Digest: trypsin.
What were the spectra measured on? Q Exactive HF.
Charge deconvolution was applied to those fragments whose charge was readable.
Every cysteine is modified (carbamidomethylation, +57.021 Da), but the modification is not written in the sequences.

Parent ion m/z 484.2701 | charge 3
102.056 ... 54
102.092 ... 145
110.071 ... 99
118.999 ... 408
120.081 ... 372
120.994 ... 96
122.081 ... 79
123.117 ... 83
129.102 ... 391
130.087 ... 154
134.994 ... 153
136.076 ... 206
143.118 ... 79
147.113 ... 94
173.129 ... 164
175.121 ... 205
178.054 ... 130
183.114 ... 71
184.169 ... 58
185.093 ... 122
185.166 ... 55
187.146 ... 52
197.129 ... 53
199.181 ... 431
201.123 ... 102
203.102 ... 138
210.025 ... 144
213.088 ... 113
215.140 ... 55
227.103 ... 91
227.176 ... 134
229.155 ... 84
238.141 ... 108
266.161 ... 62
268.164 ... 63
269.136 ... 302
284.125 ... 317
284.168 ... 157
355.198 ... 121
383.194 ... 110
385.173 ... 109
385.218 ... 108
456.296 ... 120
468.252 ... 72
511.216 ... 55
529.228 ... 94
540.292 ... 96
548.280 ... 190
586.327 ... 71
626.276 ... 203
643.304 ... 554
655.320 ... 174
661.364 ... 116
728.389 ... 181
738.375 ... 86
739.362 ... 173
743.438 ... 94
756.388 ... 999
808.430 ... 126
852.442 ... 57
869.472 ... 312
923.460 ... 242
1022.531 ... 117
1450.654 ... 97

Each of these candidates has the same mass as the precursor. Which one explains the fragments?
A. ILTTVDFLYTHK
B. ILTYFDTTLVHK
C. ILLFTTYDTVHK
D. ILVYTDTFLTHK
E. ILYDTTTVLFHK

A, ILTTVDFLYTHK. In terms of matched b and y ions, the counts are 9 for A, 3 for B, 3 for C, 4 for D and 3 for E.

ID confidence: very strong, 99%
Labelled peaks: [(147.113, "y(1)"), (284.168, "y(2)"), (385.218, "y(3)"), (548.280, "y(4)"), (661.364, "y(5)"), (808.430, "y(6)"), (923.460, "y(7)"), (1022.531, "y(8)"), (227.176, "b(2)"), (129.102, "y(1)-H2O"), (130.087, "y(1)-NH3"), (266.161, "y(2)-H2O"), (199.181, "a(2)"), (110.071, "immonium H"), (120.081, "immonium F"), (136.076, "immonium Y")]